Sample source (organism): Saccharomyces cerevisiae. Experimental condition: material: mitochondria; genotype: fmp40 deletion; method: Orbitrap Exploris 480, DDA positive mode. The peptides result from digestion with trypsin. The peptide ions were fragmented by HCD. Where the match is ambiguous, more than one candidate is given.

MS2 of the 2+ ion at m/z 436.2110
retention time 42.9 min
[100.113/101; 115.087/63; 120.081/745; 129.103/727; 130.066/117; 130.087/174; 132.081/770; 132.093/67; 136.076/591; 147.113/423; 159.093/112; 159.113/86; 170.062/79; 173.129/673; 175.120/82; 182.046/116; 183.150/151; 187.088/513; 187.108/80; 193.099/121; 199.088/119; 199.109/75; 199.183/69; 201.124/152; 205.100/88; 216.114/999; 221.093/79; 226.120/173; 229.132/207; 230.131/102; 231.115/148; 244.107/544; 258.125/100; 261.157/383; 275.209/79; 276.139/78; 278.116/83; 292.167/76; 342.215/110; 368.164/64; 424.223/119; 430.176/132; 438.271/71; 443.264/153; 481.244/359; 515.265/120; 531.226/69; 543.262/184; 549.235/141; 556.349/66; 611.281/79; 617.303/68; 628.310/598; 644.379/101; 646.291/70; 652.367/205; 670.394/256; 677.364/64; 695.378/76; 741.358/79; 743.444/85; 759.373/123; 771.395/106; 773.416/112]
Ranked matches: {"GWFGYNK": "99%"}
Mods: none | Molecular formula: C43H54N10O10 | Calculated mass: 870.4024 Da | Intensity explained: 46% | Protein's organism: Saccharomyces cerevisiae
Annotated peaks: 147.113 y1 +K | 261.157 y2 +N | 424.223 y3 +Y | 481.244 y4 +G | 628.310 y5 +F | 244.107 b2 +GW | 129.103 y1-H2O | 130.087 y1-NH3 | 611.281 y5-NH3 | 216.114 a2 | 368.164 FGY internal | 120.081 imm F | 136.076 imm Y | 159.093 imm W